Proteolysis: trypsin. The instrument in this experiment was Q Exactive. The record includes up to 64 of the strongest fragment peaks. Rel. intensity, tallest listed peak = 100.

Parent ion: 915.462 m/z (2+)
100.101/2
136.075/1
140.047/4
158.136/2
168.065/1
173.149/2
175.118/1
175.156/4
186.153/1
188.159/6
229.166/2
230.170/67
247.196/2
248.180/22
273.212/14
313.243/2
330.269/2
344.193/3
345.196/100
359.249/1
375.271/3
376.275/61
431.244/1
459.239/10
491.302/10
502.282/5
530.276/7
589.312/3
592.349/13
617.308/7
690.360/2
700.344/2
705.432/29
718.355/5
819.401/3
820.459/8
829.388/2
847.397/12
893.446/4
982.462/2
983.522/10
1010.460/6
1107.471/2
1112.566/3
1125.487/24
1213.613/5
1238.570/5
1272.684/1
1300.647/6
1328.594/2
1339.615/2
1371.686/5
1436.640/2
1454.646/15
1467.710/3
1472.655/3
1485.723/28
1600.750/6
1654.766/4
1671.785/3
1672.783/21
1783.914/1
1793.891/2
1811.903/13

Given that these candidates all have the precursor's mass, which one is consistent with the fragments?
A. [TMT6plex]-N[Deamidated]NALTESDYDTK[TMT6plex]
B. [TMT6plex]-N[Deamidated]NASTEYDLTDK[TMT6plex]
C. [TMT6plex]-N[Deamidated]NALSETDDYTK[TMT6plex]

Select B ([TMT6plex]-N[Deamidated]NASTEYDLTDK[TMT6plex]).

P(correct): 99%
Labelled peaks: y1 376.275 | y2 491.302 | y3 592.349 | y4 705.432 | y5 820.459 | y6 983.522 | y7 1112.566 | y8 1213.613 | y9 1300.647 | y10 1371.686 | y11 1485.723 | b1 345.196 | b2 459.239 | b3 530.276 | b4 617.308 | b5 718.355 | b6 847.397 | b7 1010.460 | b8 1125.487 | b9 1238.570 | b10 1339.615 | b11 1454.646 | y1-NH3 359.249 | y11-H2O 1467.710 | b5-H2O 700.344 | b6-H2O 829.388 | b8-H2O 1107.471 | b11-H2O 1436.640 | a2 431.244 | a3 502.282 | a4 589.312 | a5 690.360 | a6 819.401 | a7 982.462 | Imm-Y 136.075 | tag ion 230.170